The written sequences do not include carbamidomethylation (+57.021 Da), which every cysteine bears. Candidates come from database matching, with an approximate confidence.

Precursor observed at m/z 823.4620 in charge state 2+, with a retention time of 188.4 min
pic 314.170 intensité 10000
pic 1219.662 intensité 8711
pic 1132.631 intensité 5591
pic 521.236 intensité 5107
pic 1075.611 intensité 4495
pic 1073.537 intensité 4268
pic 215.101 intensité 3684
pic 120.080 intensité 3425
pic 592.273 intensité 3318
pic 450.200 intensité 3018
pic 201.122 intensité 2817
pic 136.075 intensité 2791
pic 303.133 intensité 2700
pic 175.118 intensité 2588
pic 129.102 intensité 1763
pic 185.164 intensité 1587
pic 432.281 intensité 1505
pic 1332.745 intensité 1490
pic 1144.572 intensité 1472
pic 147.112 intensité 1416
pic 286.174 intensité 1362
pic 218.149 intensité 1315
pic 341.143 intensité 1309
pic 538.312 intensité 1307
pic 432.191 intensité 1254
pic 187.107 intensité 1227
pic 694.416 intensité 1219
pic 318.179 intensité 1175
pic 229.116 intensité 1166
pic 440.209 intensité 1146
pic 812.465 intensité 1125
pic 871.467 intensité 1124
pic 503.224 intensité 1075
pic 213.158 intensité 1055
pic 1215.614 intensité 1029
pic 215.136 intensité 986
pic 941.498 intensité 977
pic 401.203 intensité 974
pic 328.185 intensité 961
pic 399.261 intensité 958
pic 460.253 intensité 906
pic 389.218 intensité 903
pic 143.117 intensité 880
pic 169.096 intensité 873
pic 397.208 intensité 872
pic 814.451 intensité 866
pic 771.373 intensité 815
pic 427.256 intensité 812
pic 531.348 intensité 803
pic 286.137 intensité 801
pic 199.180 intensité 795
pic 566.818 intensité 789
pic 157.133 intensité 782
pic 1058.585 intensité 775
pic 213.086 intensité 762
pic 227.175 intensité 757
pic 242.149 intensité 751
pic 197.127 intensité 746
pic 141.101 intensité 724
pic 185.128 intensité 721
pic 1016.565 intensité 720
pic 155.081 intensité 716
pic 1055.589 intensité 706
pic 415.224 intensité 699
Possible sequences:
- VDVISGPGNLYVTLAK	tentative, 50%
- VDVISGPGNIYVTLAK	tentative, 50%
Precursor neutral mass: 1644.909 Da
Peak assignments (best match): y_1-H2O (129.102), imm Y (136.075), y_1 (147.112), internal GP (155.081), internal LA-CO (157.133), internal LA (185.128), internal VI-CO (185.164), a_2 (187.107), internal TL-H2O (197.127), y_2-NH3 (201.122), internal VI (213.158), b_2 (215.101), internal TL (215.136), y_2 (218.149), a_3 (286.174), b_3 (314.170), internal DVI (328.185), a_4 (399.261), b_4 (427.256), y_4 (432.281), y_5 (531.348), y_10++ (538.312), y_11++ (566.818), y_6 (694.416), prec-H2O++ (814.451), y_10-NH3 (1058.585), y_10 (1075.611), y_11 (1132.631), y_12 (1219.662), y_13 (1332.745)

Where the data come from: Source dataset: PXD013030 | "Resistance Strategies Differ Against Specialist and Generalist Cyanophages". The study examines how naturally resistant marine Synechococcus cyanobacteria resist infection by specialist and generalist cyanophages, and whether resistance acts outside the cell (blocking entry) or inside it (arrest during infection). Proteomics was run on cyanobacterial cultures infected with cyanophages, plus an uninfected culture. The sample: organism: Synechococcus; treatment: cyanophage infection. The protein sample was treated with trypsin for digestion. Measured on Q Exactive (HCD).